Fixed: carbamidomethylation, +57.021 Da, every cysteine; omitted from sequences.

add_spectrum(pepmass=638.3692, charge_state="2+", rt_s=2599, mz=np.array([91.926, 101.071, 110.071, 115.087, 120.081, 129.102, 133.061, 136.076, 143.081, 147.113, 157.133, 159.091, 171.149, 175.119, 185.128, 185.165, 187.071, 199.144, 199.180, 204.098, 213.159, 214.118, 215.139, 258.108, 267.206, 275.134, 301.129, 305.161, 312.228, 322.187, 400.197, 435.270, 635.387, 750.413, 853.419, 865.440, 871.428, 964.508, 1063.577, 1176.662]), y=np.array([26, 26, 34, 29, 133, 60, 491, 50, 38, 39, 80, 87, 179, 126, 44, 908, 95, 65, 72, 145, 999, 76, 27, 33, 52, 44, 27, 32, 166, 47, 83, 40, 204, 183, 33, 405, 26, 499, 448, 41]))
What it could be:
  VLVVDDSLLFR [0.99]
Formula: C59H98N14O17; Mass error: +0.3 ppm; Intensity explained: 72%; Cleavages seen: 9 of 10; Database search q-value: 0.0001; Protein: Protein-glutamate methylesterase/protein-glutamine glutaminase (cheB, A3DDL3); Location: 15-25; Observed mass: 1274.724 Da; Order not fixed by the main ion series: S7-L8
Annotation: {"120.081": "Imm-F", "171.149": "int. VV-28", "175.119": "y1", "185.165": "a2", "199.144": "int. VV", "213.159": "b2", "305.161": "y2-17", "312.228": "b3", "322.187": "y2", "435.270": "y3", "635.387": "y5", "750.413": "y6", "865.440": "y7", "964.508": "y8", "1063.577": "y9", "1176.662": "y10"}

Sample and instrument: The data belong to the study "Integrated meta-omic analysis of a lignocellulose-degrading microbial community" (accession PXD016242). Proteins were proteolysed with trypsin. Tandem mass spectra were obtained on Q Exactive by means of HCD fragmentation.